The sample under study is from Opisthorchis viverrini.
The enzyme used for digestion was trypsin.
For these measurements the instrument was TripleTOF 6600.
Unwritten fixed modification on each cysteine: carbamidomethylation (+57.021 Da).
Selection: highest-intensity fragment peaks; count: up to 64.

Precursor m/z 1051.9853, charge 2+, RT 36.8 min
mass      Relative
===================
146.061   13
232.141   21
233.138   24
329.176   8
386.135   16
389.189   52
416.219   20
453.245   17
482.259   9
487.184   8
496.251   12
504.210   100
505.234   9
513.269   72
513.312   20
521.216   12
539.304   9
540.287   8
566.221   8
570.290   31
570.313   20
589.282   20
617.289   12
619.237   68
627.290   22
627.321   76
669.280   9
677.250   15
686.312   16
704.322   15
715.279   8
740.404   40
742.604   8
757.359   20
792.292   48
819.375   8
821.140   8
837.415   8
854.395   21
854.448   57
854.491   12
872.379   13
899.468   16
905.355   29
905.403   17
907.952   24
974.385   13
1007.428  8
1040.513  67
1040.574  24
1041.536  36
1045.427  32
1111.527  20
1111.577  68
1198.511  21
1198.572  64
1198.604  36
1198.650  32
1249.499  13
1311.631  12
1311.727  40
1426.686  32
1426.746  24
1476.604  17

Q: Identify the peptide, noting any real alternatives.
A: (+42.01)-MDPYQDLSAWNLGGPPSGR
Conf.: 99%
Other possibilities: none close

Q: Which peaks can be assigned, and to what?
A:
m/z 232.141: y2
m/z 416.219: y4
m/z 513.269: y5
m/z 570.290: y6
m/z 627.321: y7
m/z 740.404: y8
m/z 854.448: y9
m/z 1040.513: y10
m/z 1111.577: y11
m/z 1198.604: y12
m/z 1311.727: y13
m/z 1426.686: y14
m/z 907.952: y17++
m/z 386.135: b3
m/z 677.250: b5
m/z 792.292: b6
m/z 905.355: b7
m/z 1249.499: b10
m/z 1476.604: b12
m/z 496.251: y5-NH3
m/z 837.415: y9-NH3
m/z 974.385: b8-H2O
m/z 1045.427: b9-H2O
m/z 146.061: a1
m/z 504.210: internal DPYQ
m/z 617.289: internal PYQDL
m/z 704.322: internal PYQDLS

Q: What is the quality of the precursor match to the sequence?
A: Error in ppm: +1.6 (calculated m/z 1051.9836).

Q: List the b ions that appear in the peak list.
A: b3, b5, b6, b7, b10 and b12.

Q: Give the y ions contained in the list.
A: y2, y4, y5, y6, y7, y8, y9, y10, y11, y12, y13, y14 and y17.